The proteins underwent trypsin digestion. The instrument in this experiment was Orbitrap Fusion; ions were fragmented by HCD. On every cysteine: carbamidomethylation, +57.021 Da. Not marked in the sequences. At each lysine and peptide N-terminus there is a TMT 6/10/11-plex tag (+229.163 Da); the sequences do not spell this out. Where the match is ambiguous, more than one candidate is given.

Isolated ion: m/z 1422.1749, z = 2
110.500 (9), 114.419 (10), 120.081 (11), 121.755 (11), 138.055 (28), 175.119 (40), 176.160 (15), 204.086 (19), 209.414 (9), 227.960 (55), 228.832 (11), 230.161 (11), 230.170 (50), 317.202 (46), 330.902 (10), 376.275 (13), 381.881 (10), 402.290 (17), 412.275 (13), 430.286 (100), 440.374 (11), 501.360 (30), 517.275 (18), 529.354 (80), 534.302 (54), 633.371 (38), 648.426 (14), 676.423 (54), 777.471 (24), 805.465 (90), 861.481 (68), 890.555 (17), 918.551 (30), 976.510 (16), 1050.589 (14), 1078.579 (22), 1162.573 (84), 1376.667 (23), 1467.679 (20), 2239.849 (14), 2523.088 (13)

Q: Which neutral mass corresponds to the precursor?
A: 2842.335 Da, where the mass equals 2 times (m/z − 1.00728).

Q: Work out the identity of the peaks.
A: y1 at 175.119; y4 at 534.302; y5 at 633.371; y7 at 861.481; y8 at 976.510; y10 at 1162.573; y12 at 1376.667; b1 at 317.202; b2 at 430.286; b3 at 529.354; b4 at 676.423; b5 at 805.465; b6 at 918.551; b7 at 1078.579; b10 at 1467.679; y4-17 at 517.275; b2-18 at 412.275; a2 at 402.290; a3 at 501.360; a4 at 648.426; a5 at 777.471; a6 at 890.555; a7 at 1050.589; imm F at 120.081; cleaved tag at 230.170

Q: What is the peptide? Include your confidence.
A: SLVFEICCNDVDGEDVEVPYVR (confidence 99%)

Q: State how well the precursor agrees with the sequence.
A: The calculated m/z comes out at 1422.1751, for an error of -0.1 ppm.

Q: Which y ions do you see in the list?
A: y1, y4, y5, y7, y8, y10 and y12.

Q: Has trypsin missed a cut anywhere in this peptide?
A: No.